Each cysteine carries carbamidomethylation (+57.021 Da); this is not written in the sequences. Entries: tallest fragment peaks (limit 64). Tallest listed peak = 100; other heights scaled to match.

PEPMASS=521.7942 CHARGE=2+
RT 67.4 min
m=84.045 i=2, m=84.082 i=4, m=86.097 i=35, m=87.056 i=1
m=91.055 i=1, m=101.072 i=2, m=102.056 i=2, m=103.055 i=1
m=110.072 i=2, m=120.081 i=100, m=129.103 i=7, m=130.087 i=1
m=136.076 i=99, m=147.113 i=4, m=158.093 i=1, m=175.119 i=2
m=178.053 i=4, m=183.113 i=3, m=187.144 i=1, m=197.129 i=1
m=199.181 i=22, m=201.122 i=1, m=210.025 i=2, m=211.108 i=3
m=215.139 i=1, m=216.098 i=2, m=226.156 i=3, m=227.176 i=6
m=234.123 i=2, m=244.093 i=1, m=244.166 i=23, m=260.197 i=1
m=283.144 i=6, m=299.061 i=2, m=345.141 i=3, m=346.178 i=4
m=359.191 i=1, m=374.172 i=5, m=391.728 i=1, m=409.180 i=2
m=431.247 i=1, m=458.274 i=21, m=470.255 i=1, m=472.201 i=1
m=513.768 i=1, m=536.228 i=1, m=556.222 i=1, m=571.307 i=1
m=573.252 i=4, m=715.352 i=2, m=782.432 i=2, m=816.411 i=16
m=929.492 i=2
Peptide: IITNEIDPK
Confidence: 99%
Chemical formula: C46H79N11O16
Theoretical neutral mass: 1041.5706 Da
Mass error: +3.1 ppm
Backbone bonds with an ion: 7 of 8
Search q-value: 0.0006
Taxon: Saccharomyces cerevisiae
Residues the ladder does not order: N4-E5
Fragment matches: 84.045 (imm. E-H2O); 84.082 (imm. K-NH3); 86.097 (imm. L/I); 87.056 (imm. N); 102.056 (imm. E); 129.103 (y1-H2O); 130.087 (y1-NH3); 147.113 (y1); 199.181 (a2); 226.156 (y2-H2O); 227.176 (b2); 244.166 (y2); 345.141 (internal-TNE); 359.191 (y3); 472.201 (internal-NEID); 571.307 (b5); 715.352 (y6); 816.411 (y7); 929.492 (y8)

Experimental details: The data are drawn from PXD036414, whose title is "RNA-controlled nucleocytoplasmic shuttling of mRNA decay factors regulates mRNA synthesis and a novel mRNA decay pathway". In terms of species, the sample is from Saccharomyces cerevisiae. Experimental condition: treatment: anti-FLAG pull-down (bait Xrn1-FLAG); extract: SDS-PAGE in-gel tryptic digest. The proteins were cleaved with trypsin. Instrument: Q Exactive (fragmentation by HCD).